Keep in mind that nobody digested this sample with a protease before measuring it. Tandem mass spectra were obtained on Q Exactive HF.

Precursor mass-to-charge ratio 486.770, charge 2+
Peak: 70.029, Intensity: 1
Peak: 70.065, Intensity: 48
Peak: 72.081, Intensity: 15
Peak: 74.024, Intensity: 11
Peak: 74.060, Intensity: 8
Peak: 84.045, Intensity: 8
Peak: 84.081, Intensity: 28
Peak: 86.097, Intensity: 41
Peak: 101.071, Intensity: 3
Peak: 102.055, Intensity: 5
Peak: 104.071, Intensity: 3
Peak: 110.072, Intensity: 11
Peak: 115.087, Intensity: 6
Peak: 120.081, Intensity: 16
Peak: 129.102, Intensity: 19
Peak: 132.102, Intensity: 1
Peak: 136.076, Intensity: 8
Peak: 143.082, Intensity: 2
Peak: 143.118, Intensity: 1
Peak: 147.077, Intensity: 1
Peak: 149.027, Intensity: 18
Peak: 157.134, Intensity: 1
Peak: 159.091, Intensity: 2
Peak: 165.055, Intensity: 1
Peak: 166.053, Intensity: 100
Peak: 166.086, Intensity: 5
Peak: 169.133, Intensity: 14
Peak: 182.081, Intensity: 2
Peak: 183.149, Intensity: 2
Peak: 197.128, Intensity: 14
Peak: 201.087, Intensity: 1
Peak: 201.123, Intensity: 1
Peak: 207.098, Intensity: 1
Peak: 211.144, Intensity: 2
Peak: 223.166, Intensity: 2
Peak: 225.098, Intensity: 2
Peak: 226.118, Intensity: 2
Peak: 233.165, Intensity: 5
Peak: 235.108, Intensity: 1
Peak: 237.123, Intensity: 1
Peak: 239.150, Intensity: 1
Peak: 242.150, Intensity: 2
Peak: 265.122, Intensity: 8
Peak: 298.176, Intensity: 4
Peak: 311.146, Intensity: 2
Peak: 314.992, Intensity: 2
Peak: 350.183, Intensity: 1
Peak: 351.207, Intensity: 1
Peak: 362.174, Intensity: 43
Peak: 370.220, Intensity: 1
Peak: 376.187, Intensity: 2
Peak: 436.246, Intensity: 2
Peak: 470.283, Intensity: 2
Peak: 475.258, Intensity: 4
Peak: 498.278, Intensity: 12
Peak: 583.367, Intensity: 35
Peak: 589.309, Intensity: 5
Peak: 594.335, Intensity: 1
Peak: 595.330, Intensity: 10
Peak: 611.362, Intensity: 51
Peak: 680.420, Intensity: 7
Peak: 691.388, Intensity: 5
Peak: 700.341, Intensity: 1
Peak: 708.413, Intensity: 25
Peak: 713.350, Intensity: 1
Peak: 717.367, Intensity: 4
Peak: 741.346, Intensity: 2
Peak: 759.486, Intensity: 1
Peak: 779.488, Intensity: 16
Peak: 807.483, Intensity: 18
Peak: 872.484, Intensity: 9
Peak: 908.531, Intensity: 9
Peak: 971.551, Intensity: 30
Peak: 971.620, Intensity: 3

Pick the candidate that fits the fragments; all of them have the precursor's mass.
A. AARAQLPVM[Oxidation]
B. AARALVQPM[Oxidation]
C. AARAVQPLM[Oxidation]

A; AARAQLPVM[Oxidation]. b and y ions matched to peaks: 10 for A, 4 for B and 5 for C.

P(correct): 99%
Ions assigned: y1 166.053 | y2 265.122 | y3 362.174 | y4 475.258 | b2 143.082 | b4 370.220 | b5 498.278 | b6 611.362 | b7 708.413 | b8 807.483 | y1-CH4SO 102.055 | y2-CH4SO 201.123 | y3-CH4SO 298.176 | b6-NH3 594.335 | b7-NH3 691.388 | a2 115.087 | a5 470.283 | a6 583.367 | a7 680.420 | a8 779.488 | internal-PV-CO 169.133 | internal-LP-CO 183.149 | internal-PV 197.128 | internal-LP 211.144 | internal-QL 242.150 | immonium P 70.065 | immonium V 72.081 | immonium Q-NH3 84.045 | immonium L/I 86.097 | immonium Q 101.071